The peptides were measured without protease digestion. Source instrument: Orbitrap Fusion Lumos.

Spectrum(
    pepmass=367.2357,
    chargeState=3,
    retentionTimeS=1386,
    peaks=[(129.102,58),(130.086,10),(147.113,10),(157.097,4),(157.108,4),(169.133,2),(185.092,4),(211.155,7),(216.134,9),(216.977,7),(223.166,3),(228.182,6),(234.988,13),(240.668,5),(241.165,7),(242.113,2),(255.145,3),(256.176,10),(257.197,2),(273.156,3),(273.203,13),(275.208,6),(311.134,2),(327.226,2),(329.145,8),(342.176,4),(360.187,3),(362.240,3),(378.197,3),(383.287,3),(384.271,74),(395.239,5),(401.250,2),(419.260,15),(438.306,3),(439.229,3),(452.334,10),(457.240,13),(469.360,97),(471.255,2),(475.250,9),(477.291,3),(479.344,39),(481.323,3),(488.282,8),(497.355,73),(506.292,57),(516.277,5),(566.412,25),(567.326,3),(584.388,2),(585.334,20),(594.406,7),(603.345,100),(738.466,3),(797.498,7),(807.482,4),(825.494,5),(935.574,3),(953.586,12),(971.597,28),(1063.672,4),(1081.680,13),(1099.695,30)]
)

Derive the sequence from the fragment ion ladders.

Precursor (3+) at m/z 367.2357: neutral mass 1098.685 Da.

The y series goes from the C-terminus, and its starting value is water plus a proton (19.018):
y1 147.113: +128.095 = K
y2 275.208: +128.095 = K
y3 362.240: +87.032 = S
y4 419.260: +57.020 = G
y5 506.292: +87.032 = S
y6 603.345: +97.053 = P
Difference between MH+ and the last y ion: 496.35 = an unresolved gap

b series from the N-terminal end, starting value H+ (1.007):
b2 256.176: +255.169 = a gap that fits R + V (order open)
b3 384.271: +128.095 = K
b4 497.355: +113.084 = L/I
b5 594.406: +97.051 = P
b7 738.466: +144.060 = a gap that fits G + S (order open)
b8 825.494: +87.028 = S
b9 953.586: +128.092 = K
Delta (MH+ - H2O - last b): 128.10 = K

Result: <gap 255.169>KLPSGSKK, incomplete where a mass is shown. L stands for leucine or isoleucine, which have the same mass.

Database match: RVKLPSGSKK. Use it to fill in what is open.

Gap 255.169 -> RV (255.170)
Peptide mass: 1098.687 Da (calculated).

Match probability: 0.99
Peaks accounted for: 129.102 (y1-H2O); 130.086 (y1-NH3); 147.113 (y1); 157.097 (int(PS-CO)); 185.092 (int(PS)); 216.134 (int(SK)); 228.182 (a2); 240.668 (b4-NH3^2); 242.113 (int(PSG)); 255.145 (int(GSK-H2O)); 256.176 (b2); 257.197 (y2-H2O); 273.156 (int(GSK)); 275.208 (y2); 329.145 (int(PSGS)); 360.187 (int(SGSK)); 362.240 (y3); 384.271 (b3); 401.250 (y4-H2O); 419.260 (y4); 438.306 (int(VKLP)); 457.240 (int(PSGSK)); 469.360 (a4); 479.344 (b4-H2O); 488.282 (y5-H2O); 497.355 (b4); 506.292 (y5); 566.412 (a5); 585.334 (y6-H2O); 594.406 (b5); 603.345 (y6); 738.466 (b7); 797.498 (a8); 807.482 (b8-H2O); 825.494 (b8); 935.574 (b9-H2O); 953.586 (b9); 1099.695 (parent)